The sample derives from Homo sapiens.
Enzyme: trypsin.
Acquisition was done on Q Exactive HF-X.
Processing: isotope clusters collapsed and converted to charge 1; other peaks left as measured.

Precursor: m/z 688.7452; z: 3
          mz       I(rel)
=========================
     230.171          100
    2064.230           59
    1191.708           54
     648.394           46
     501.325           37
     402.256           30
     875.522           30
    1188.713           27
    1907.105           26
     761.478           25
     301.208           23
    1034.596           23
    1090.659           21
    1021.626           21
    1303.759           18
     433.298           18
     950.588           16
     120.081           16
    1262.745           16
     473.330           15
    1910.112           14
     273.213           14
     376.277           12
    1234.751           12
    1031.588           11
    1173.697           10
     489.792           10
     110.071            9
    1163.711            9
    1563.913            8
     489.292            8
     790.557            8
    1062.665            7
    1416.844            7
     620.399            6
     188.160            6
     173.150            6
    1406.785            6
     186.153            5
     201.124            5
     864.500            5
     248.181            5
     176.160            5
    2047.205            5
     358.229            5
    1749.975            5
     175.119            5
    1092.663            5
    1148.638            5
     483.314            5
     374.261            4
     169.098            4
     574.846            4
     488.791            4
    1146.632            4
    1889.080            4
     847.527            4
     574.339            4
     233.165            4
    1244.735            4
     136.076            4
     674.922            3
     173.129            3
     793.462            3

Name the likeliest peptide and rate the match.
(tmt)-ATVFLNPAAC(cam)K(tmt)GK(tmt) (99%)

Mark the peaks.
120.081 (immonium F), 230.171 (intact tag), 273.213 (a1), 301.208 (b1), 374.261 (a2), 376.277 (y1), 402.256 (b2), 433.298 (y2), 473.330 (a3), 483.314 (b3-18), 501.325 (b3), 620.399 (a4), 648.394 (b4), 761.478 (b5), 790.557 (y3), 847.527 (a6), 875.522 (b6), 950.588 (y4), 1021.626 (y5), 1092.663 (y6), 1303.759 (y8), 1416.844 (y9), 1563.913 (y10), 2064.230 (precursor)

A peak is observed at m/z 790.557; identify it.
The signal at m/z 790.557 corresponds to y3, namely the last 3 residues (KGK), charge 1+.

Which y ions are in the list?
y1, y2, y3, y4, y5, y6, y8, y9 and y10.

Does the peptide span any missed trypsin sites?
Uncut after K11; total 1.

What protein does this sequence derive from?
Acylglycerol kinase, mitochondrial (AGK, Q53H12), residues 63 to 75.